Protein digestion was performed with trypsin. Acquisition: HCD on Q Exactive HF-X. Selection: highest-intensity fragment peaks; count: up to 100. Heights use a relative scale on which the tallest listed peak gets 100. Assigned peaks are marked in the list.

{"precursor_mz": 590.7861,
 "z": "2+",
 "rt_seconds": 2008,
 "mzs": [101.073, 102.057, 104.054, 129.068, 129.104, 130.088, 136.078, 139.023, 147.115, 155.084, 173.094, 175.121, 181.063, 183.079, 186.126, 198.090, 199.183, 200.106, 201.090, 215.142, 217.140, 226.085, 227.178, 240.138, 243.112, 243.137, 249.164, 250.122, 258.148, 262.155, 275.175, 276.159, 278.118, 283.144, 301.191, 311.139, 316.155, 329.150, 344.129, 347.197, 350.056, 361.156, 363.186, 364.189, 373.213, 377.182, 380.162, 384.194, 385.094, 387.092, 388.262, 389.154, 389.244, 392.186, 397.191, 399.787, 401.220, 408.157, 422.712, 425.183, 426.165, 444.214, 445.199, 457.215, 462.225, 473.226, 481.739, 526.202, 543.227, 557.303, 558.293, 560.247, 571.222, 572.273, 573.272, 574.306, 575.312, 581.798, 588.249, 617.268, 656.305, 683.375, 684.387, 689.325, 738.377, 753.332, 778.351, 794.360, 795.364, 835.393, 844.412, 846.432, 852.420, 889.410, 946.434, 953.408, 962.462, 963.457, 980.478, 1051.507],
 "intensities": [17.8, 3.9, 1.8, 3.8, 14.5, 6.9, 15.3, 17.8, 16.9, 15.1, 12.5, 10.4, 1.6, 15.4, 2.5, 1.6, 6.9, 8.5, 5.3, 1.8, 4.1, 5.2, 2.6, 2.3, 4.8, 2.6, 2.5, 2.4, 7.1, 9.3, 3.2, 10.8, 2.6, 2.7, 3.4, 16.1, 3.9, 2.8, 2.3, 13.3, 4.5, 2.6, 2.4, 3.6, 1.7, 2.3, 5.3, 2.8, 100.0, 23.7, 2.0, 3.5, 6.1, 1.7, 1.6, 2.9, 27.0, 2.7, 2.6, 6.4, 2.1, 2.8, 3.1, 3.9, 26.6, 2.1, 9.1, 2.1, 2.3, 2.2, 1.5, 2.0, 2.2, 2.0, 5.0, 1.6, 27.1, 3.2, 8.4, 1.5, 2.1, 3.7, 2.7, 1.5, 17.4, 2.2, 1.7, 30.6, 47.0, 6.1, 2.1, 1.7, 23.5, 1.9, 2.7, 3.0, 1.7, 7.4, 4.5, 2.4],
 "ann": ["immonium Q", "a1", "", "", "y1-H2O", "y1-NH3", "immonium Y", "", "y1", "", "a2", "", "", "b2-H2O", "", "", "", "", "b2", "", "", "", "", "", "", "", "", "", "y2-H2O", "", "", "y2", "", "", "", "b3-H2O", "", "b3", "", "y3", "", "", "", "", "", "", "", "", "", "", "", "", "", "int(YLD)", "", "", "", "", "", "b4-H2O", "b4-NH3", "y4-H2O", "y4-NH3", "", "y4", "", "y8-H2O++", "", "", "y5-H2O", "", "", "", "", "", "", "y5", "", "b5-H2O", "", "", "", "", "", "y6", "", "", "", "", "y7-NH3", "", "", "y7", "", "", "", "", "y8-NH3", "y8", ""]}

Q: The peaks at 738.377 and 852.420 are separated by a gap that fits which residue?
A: The interval measures 114.043 and matches asparagine (N), residue mass 114.043.

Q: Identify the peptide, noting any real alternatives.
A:
#1 EAQNYLDAEK, near certain

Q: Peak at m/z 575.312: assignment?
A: Peak m/z 575.312 -> y5: the last 5 residues (LDAEK), charge 1+.

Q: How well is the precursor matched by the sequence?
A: Since the calculated m/z is 590.7777, the error works out to +14.3 ppm.

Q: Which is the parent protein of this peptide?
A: Tex family protein (RAK27_02240, A0AAW9K2F2, Carnobacterium maltaromaticum), residues 146 to 155.

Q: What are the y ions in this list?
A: y1, y2, y3, y4, y5, y6, y7 and y8.